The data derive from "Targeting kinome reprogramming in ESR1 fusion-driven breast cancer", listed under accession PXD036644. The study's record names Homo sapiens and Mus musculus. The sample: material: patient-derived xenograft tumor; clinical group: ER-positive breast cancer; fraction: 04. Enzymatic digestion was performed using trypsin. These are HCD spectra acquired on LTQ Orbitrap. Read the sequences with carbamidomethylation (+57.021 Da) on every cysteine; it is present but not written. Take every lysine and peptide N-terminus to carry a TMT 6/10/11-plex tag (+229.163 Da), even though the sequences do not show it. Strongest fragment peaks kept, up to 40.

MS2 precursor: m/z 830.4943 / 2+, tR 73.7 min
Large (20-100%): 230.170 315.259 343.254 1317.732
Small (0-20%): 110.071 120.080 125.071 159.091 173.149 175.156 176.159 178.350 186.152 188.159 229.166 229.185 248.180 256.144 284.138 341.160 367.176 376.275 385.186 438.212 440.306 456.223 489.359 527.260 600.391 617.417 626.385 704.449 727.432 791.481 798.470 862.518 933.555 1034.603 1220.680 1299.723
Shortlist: {"IPWTAASSQLK": "almost certain, 99%"}
Formula: C71[13C]8H128N16[15N]2O20; Error: -1.3 ppm; Backbone bonds with an ion: 10 of 10; Protein match: SRA stem-loop-interacting RNA-binding protein, mitochondrial (SLIRP, Q9GZT3); Protein's organism: Homo sapiens; Measured neutral mass: 1658.974 Da
Fragment assignments: 376.275 y1; 489.359 y2; 617.417 y3; 704.449 y4; 791.481 y5; 862.518 y6; 933.555 y7; 1034.603 y8; 1220.680 y9; 1317.732 y10; 343.254 b1; 440.306 b2; 626.385 b3; 727.432 b4; 798.470 b5; 600.391 y3-NH3; 1299.723 y10-H2O; 315.259 a1; 256.144 int. PW-CO; 284.138 int. PW; 367.176 int. PWT-H2O; 385.186 int. PWT; 456.223 int. PWTA; 527.260 int. PWTAA; 159.091 W immonium; 230.170 whole tag